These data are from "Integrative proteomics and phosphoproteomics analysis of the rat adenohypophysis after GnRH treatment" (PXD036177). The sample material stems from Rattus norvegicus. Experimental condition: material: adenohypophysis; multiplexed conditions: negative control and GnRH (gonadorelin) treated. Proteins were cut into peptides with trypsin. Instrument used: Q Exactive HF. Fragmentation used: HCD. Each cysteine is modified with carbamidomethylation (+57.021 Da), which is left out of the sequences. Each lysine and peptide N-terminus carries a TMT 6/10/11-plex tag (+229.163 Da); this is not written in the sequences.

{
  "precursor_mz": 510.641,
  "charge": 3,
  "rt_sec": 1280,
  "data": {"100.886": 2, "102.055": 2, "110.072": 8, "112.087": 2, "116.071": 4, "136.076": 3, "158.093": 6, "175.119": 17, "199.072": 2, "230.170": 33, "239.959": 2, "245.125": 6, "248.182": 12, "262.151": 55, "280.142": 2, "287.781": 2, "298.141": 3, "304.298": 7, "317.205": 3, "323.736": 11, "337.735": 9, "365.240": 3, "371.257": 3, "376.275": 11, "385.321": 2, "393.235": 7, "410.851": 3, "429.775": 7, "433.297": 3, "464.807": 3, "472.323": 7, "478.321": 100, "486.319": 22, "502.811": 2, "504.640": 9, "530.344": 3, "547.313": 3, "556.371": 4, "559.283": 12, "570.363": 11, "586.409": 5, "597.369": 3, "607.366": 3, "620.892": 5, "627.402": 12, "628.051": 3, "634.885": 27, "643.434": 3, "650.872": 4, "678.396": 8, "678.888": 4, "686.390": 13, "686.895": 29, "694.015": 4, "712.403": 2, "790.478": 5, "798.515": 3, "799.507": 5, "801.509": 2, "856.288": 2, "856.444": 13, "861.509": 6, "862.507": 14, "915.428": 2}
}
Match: SKPSLPAESR
Estimated confidence: 0.99
PTMs: only the fixed ones; Formula: C61[13C]8H118N16[15N]2O20; Explained intensity: 43%; Bonds covered: 7 of 9; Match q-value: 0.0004; Protein: Serine and arginine rich splicing factor 4 (Srsf4, G3V798); Location: 444-453; Stretches of unproven order: P3-S4, P6-A7
Ion assignments: Imm-E = 102.055 | Imm-R-NH3 = 112.087 | y1-NH3 = 158.093 | y1 = 175.119 | cleaved tag = 230.170 | y2-NH3 = 245.125 | y2 = 262.151 | y5^2 = 280.142 | int(PAE) = 298.141 | b1 = 317.205 | b2^2 = 337.735 | b4^2 = 429.775 | b5^2 = 486.319 | p-H2O^3 = 504.640 | y5 = 559.283 | b7^2 = 570.363 | y9^2 = 607.366 | b8^2 = 634.885 | b9^2 = 678.396 | y8 = 856.444